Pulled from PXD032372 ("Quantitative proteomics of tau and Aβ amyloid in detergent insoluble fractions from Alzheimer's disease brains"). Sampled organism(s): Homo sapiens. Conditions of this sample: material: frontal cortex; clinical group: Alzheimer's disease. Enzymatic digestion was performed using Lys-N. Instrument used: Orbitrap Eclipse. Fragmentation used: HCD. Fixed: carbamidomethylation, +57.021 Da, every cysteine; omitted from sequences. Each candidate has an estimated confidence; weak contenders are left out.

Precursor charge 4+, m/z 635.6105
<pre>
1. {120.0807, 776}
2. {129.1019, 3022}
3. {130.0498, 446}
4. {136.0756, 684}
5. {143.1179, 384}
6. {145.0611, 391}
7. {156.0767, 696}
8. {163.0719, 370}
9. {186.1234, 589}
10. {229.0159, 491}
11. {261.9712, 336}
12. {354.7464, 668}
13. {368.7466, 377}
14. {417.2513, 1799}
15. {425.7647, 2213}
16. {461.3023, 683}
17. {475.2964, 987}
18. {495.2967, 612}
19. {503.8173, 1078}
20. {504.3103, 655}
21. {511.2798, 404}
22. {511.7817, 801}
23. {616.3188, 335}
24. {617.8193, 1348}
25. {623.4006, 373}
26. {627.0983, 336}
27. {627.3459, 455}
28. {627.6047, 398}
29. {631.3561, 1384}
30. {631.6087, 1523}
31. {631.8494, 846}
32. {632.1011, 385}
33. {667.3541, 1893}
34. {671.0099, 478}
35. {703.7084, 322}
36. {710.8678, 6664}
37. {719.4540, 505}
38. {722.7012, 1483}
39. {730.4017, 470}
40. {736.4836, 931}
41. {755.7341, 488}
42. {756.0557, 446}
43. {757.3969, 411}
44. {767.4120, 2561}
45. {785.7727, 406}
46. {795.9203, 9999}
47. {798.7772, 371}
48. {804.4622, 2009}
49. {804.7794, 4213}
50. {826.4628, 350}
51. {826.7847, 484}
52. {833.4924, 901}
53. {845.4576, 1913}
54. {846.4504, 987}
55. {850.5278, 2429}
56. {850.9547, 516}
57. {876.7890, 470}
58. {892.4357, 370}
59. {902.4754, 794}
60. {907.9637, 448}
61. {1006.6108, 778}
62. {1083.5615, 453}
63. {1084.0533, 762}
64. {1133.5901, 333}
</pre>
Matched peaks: {"795.9203": "y16^2+", "710.8678": "y14^2+", "767.4120": "y15^2+", "850.5278": "b8", "425.7647": "b8^2+", "804.4622": "y24^3+", "845.4576": "y17^2+", "667.3541": "y13^2+", "417.2513": "b8-17^2+", "631.6087": "precursor-17^4+ isotope", "631.3561": "precursor-17^4+", "617.8193": "y12^2+", "503.8173": "b10^2+", "475.2964": "b9^2+", "736.4836": "b7", "833.4924": "b8-17", "902.4754": "y18^2+", "1006.6108": "b10", "495.2967": "b10-17^2+", "186.1234": "b2", "719.4540": "b7-17", "145.0611": "int GS", "368.7466": "b7^2+", "623.4006": "b6", "892.4357": "y9"}
Sequence: KGIRPAINVGLSVSRVGSAAQTRAM (90%)
Calculated monoisotopic mass: 2538.4177 Da; Intensity explained: 62%; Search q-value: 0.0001; Protein's organism: Homo sapiens; Observed mass: 2538.413 Da; Order not shown by the fragments: I3-A6, S14-V16, G17-M25